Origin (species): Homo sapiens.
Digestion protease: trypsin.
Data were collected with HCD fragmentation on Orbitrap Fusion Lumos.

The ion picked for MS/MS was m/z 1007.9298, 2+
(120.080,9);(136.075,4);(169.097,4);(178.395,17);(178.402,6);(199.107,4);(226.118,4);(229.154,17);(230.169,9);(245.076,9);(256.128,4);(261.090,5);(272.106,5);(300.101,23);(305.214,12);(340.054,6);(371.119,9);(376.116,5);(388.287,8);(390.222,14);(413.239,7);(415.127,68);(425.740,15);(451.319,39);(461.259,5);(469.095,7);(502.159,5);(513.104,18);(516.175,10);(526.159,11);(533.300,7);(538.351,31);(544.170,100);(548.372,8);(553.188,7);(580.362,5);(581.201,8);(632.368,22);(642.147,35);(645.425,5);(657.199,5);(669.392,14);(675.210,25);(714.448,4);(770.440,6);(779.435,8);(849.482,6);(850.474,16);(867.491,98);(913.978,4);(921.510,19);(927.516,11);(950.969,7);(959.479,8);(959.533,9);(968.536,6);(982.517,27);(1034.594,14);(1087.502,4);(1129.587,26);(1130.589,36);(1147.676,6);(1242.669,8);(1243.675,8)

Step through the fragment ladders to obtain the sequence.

Precursor m/z 1007.9298 at 2+ works out to 2013.845 Da neutral mass.

Stepping through the y ions from the C-terminus, beginning from water plus a proton (19.018):
y1 451.319: +432.301 = K(+304.21)
y2 538.351: +87.032 = S
y3 669.392: +131.041 = M
y4 770.440: +101.048 = T
y5 867.491: +97.051 = P
y6 982.517: +115.026 = D
y7 1129.587: +147.070 = F
y8 1242.669: +113.082 = L/I
From the last y ion to the intact peptide (MH+): 772.18 = residues not identified by this step

b fragments, read from the N-terminus, starting with one proton (1.007):
b? 513.104: +512.097 = residues not identified by this step
b? 642.147: +129.043 = E

b 642.147 plus y 1242.669 differs from the neutral mass plus two protons by 131.04 = M

Putting the steps together: {512.097}EMLFDPTMSK[TMTpro]. This is not a full sequence. Mass does not tell L from I, so L stands for either.

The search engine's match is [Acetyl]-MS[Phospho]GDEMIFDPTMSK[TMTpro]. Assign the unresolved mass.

- [Acetyl]-MS[Phospho]GD: calculated 512.098, observed 512.097
Total: 2013.846 Da calculated, 2013.845 Da from the precursor.

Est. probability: 0.99
Annotation:
451.319 y1
538.351 y2
669.392 y3
770.440 y4
867.491 y5
982.517 y6
1129.587 y7
1242.669 y8
513.104 b4
642.147 b5
849.482 y5-H2O
300.101 b3-H3PO4
415.127 b4-H3PO4
544.170 b5-H3PO4
675.210 b6-H3PO4
199.107 int. PT
245.076 int. DE
261.090 int. EM
340.054 int. S[Phospho]GD
376.116 int. DEM
469.095 int. S[Phospho]GDE
120.080 F immonium
305.214 tag ion
1130.589 y7 M+1
1243.675 y8 M+1